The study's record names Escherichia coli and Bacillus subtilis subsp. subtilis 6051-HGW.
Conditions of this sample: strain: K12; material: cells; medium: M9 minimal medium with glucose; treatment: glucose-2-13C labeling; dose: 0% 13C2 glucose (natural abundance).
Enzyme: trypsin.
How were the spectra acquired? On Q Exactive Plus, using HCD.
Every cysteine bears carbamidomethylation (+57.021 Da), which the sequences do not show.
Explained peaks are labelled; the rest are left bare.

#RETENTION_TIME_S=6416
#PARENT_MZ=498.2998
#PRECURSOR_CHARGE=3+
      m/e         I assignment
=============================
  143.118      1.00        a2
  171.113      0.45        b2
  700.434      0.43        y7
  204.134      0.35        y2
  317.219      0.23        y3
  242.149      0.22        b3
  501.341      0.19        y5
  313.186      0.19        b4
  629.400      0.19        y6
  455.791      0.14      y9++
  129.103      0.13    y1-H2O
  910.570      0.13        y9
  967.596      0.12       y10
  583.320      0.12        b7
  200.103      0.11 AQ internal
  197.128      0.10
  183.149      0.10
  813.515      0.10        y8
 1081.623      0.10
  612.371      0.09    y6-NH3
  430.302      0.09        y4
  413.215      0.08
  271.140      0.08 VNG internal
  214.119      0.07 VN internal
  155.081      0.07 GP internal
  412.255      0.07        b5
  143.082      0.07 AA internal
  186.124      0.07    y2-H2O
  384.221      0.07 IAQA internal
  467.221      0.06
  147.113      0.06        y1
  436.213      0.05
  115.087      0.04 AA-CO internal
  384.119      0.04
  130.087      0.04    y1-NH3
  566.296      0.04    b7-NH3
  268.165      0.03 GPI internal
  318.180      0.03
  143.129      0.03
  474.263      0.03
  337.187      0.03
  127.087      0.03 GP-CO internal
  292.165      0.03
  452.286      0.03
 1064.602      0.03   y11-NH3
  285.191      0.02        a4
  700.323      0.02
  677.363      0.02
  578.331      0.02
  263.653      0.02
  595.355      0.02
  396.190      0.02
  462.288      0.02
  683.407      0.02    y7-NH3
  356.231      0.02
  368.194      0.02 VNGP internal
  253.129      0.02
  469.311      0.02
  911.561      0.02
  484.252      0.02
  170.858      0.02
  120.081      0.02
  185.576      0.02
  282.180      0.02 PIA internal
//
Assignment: AVAAVNGPIAQALIGK (prob. 99%)
Molecular formula: C67H117N19O19; Theoretical neutral mass: 1491.8773 Da; Explained intensity: 84%; Bond coverage: 14 of 15; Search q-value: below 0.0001; Protein's organism: Escherichia coli; Neutral mass: 1491.878 Da; Order not shown by the fragments: A1-V2